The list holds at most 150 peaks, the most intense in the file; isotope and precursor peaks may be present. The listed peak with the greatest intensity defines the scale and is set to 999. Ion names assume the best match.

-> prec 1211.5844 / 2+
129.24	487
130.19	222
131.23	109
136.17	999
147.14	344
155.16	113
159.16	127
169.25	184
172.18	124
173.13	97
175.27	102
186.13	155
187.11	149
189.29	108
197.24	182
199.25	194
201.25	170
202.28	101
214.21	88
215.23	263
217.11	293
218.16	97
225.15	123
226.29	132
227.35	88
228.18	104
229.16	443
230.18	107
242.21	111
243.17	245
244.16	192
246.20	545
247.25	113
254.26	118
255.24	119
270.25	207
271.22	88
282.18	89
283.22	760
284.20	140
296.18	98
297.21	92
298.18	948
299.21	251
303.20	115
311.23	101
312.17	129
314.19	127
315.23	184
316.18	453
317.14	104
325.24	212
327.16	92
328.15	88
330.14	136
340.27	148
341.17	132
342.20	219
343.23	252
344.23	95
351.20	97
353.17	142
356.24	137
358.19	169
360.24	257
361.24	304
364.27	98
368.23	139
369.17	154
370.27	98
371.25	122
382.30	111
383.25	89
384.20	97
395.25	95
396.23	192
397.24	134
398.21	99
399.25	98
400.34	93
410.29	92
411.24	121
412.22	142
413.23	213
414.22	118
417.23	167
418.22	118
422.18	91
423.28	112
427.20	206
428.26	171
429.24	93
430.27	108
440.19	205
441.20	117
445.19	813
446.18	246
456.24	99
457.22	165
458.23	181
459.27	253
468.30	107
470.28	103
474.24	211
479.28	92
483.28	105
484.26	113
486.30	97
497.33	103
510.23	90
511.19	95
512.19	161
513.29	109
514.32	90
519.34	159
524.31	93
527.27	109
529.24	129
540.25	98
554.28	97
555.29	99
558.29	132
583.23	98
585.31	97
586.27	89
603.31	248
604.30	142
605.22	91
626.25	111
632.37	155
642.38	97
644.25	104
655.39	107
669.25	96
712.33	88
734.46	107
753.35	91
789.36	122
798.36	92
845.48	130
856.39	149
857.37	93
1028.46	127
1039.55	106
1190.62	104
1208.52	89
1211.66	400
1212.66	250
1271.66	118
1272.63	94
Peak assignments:
147.14: y1
246.20: y2
361.24: y3
474.24: y4
603.31: y5
789.36: y7
1208.52: y10
217.11: b2
316.18: b3
445.19: b4
558.29: b5
129.24: y1-H2O
228.18: y2-H2O
229.16: y2-NH3
343.23: y3-H2O
585.31: y5-H2O
1190.62: y10-H2O
298.18: b3-H2O
427.20: b4-H2O
540.25: b5-H2O
417.23: a4
446.18: b4 13C
Top candidate: DTVEIQGEVDKDW(+3.99)NSVEIDVK, 80% / anything else, 20%
Precursor neutral mass: 2421.154 Da

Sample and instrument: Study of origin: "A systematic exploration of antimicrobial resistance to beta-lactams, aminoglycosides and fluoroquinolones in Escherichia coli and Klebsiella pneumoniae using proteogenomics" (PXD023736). The sample analysed here came from Escherichia coli. Sample details: material: cell pellet; medium: Mueller-Hinton II broth; time: overnight culture. The protease here was trypsin. Mass spectrometer Orbitrap Fusion Lumos, fragmentation HCD. MS2 resolution: low (0.5 m/z tolerance).